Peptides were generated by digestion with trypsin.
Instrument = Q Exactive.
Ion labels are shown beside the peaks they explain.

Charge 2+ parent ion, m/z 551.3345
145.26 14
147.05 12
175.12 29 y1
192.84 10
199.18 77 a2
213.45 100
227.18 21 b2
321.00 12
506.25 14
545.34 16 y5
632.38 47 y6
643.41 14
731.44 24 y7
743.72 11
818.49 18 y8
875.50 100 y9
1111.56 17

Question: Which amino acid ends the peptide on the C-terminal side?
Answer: That is arginine (R).

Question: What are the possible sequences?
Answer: LLGSVSSGLLR (confident)

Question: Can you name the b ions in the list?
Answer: b2.

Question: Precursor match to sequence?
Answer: Calculated m/z: 551.3350; error: -0.8 ppm.

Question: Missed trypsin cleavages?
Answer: Zero.